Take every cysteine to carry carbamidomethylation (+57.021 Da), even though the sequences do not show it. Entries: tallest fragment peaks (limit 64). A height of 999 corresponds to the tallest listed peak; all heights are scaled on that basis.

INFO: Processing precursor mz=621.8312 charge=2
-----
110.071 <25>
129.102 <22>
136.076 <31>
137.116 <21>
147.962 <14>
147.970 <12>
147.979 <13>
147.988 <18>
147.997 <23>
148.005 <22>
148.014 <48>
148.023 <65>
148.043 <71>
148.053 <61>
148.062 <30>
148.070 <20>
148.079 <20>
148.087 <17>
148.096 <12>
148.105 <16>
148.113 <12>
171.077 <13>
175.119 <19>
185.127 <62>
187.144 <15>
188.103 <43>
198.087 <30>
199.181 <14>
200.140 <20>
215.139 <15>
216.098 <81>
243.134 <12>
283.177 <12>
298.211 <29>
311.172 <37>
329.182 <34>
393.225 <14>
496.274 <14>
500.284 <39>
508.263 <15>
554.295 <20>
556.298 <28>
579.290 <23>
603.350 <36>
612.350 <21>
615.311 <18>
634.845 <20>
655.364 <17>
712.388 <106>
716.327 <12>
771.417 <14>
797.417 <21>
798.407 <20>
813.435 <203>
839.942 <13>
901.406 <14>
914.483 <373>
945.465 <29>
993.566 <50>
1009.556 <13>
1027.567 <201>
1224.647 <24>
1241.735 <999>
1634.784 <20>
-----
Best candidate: NTLTTGVEEIR(+10.01)
Confidence: confident, 99%
Also possible: none found
Mods: a heavy SILAC label on R11 | Formula: C45[13C]6H89N11[15N]4O20 | Error: -1.0 ppm | Matched intensity: 38% | Bonds covered: 8 of 10 | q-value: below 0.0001 | Source protein: Intermembrane lipid transfer protein VPS13C (VPS13C, Q709C8) | Organism: Homo sapiens
Identified fragments: y1 185.127 | a2 188.103 | b2-H2O 198.087 | b2 216.098 | y2 298.211 | b3-H2O 311.172 | b3 329.182 | y4 556.298 | y5 655.364 | y6 712.388 | b8-H2O 798.407 | y7 813.435 | y8 914.483 | y9-H2O 1009.556 | y9 1027.567

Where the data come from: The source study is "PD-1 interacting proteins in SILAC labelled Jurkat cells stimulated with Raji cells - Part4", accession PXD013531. The sample material stems from Homo sapiens. Protein cleavage by trypsin. Mass spectrometer: Orbitrap Fusion Lumos. Note that fragments of known charge are reported as if singly charged.